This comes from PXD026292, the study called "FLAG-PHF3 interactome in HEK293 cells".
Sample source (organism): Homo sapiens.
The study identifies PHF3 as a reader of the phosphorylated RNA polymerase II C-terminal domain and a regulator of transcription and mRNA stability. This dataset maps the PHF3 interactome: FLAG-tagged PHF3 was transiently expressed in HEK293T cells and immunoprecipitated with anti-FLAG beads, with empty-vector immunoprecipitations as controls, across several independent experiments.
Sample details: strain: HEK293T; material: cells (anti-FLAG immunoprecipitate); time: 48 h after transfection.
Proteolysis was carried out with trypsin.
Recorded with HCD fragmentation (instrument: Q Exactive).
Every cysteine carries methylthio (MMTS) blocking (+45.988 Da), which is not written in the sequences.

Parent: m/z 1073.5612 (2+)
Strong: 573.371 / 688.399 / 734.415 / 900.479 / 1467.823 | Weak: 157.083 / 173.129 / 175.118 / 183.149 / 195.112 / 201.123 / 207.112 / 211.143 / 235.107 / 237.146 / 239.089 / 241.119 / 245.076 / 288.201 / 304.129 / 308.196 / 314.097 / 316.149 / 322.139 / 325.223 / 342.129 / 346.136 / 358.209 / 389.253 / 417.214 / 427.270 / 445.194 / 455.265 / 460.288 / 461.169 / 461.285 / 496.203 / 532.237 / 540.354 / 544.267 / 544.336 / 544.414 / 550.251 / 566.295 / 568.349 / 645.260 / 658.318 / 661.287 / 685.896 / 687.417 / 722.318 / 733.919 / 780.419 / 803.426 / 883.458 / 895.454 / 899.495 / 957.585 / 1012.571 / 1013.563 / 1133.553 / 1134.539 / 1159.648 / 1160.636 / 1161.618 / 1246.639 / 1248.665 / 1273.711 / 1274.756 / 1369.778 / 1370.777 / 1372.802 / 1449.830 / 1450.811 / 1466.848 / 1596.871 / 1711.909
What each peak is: 175.118 [y1 +R], 288.201 [y2 +I], 389.253 [y3 +T], 460.288 [y4 +A], 573.371 [y5 +I], 688.399 [y6 +N[Deamidated]], 803.426 [y7 +D], 900.479 [y8 +P], 1013.563 [y9 +I], 1160.636 [y10 +F], 1273.711 [y11 +L], 1370.777 [y12 +P], 685.896 [y12++], 1467.823 [y13 +P], 734.415 [y13++], 1596.871 [y14 +E], 1711.909 [y15 +D], 235.107 [b2 +SF], 322.139 [b3 +S], 550.251 [b5 +LD], 1133.553 [b10], 1246.639 [b11 +I], 883.458 [y8-NH3], 1449.830 [y13-H2O], 1450.811 [y13-NH3], 304.129 [b3-H2O], 417.214 [b4-H2O], 532.237 [b5-H2O], 661.287 [b6-H2O], 207.112 [a2], 173.129 [int SL-CO], 183.149 [int PL-CO], 195.112 [int PP], 201.123 [int SL], 211.143 [int PL], 245.076 [int DE], 308.196 [int PPL], 316.149 [int SLD], 342.129 [int DEP], 445.194 [int SLDE], 455.265 [int PPLF], 568.349 [int PPLFI]
Top hit: SFSLDEPPLFIPDN[Deamidated]IATIR 98%
PTMs: deamidation on N14 | Precursor mass error: +3.9 ppm | Intensity explained: 75% | Bond coverage: 17 of 18 | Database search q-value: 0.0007 | From protein: PHD finger protein 3 (PHF3, Q92576) | Protein's organism: Homo sapiens | Order taken from the database: S1-F2